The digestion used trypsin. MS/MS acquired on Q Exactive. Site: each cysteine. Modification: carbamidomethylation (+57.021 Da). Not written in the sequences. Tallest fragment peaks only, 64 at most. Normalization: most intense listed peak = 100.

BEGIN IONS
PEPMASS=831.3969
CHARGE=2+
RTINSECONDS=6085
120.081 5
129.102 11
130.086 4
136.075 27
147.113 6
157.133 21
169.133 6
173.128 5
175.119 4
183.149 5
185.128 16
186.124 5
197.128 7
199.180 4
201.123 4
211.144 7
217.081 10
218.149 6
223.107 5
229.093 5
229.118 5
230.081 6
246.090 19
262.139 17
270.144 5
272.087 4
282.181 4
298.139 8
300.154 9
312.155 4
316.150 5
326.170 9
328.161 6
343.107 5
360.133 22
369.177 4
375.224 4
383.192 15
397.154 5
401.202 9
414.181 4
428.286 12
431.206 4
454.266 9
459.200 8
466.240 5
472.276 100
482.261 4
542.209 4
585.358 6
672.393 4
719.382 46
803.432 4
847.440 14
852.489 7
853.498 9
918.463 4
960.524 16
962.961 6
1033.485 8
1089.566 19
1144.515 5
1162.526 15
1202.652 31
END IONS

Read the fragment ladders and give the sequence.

The precursor is at m/z 831.3969, its charge is 2+, and its neutral mass is 1660.779 Da.

From the C-terminus, the y series, with water plus one proton (19.018) as its origin:
y1 147.113: +128.095 = K
y2 262.139: +115.026 = D
y3 375.224: +113.085 = L/I
y4 472.276: +97.052 = P
y5 585.358: +113.082 = L/I
y6 672.393: +87.035 = S
y7 803.432: +131.039 = M
y8 918.463: +115.031 = D
y9 1033.485: +115.022 = D
y10 1162.526: +129.041 = E
Spacing between the final y ion and MH+: 499.26 = an open gap

Here is the b series, read from the N-terminus and starting from a proton (1.007):
b2 185.128: +184.121 = a gap, perhaps A + L/I
b3 300.154: +115.026 = D
b4 401.202: +101.048 = T

Joining the ladders at b 401.202 and y 1162.526: 99.07 = V

Putting the steps together: [184.121]DTVEDDMSLPLDK. This is not a full sequence. Mass does not tell L from I, so L stands for either.

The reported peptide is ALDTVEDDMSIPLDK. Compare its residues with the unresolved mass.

AL weighs 184.121, for the gap of 184.121.
Total: 1660.787 Da calculated, 1660.779 Da from the precursor.

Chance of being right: 99%
Interpreted peaks: 129.102 (y1-H2O), 130.086 (y1-NH3), 147.113 (y1), 157.133 (a2), 185.128 (b2), 262.139 (y2), 298.139 (internal DTV-H2O), 300.154 (b3), 316.150 (internal DTV), 326.170 (internal PLD), 375.224 (y3), 383.192 (b4-H2O), 401.202 (b4), 454.266 (y4-H2O), 472.276 (y4), 482.261 (b5-H2O), 585.358 (y5), 672.393 (y6), 803.432 (y7), 918.463 (y8), 1033.485 (y9), 1144.515 (y10-H2O), 1162.526 (y10)